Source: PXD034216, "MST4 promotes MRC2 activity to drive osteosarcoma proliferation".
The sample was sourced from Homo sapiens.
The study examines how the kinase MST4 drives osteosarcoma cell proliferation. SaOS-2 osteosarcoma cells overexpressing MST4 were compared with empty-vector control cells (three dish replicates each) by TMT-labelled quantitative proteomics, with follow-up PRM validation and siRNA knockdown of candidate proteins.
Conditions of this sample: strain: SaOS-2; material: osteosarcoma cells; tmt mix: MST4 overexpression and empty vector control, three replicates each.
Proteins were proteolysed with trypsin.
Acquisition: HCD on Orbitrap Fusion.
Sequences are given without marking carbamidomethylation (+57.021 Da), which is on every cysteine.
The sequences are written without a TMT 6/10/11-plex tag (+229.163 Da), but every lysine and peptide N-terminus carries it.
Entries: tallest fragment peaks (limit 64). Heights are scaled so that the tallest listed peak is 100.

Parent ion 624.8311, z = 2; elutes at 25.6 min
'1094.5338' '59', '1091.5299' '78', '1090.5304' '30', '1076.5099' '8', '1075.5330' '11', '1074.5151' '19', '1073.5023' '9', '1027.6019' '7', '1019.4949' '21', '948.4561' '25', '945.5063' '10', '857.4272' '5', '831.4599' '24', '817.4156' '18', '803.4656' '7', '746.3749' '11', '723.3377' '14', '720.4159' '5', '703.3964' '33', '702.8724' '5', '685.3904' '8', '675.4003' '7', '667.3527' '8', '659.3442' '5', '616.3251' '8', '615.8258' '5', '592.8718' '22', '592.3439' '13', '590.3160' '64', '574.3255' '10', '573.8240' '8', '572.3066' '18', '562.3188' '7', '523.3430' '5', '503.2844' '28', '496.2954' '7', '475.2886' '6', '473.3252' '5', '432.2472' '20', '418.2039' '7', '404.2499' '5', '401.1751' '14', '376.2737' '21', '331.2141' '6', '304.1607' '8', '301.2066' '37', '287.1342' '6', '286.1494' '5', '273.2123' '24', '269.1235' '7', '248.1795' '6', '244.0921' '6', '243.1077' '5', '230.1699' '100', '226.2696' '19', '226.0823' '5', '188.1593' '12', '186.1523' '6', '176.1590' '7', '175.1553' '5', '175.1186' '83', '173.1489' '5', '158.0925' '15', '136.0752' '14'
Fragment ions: 158.09 is y1-NH3+; 175.12 is y1+; 226.08 is int NE-H2O; 230.17 is tag ion; 243.11 is int QN; 244.09 is int NE; 273.21 is a1+; 286.15 is y2-H2O+; 287.13 is y2-NH3+; 301.21 is b1+; 304.16 is y2+; 401.18 is y3-NH3+; 404.25 is a2+; 418.20 is y3+; 432.25 is b2+; 475.29 is a3+; 503.28 is b3+; 562.32 is a4+; 572.31 is b4-H2O+; 590.32 is b4+; 615.83 is precursor-H2O++; 659.34 is y5+; 675.40 is a5+; 685.39 is b5-H2O+; 703.40 is b5+; 746.37 is y6+; 803.47 is a6+; 817.42 is y7+; 831.46 is b6+; 945.51 is b7+; 948.46 is y8+
Call: AMASLQNER (confidence 99%)
Modified residues: only the fixed ones
Theoretical neutral mass: 1247.6495 Da
Protein match: Golgin subfamily B member 1 (GOLGB1, Q14789)
Protein's organism: Homo sapiens
Order taken from the database: none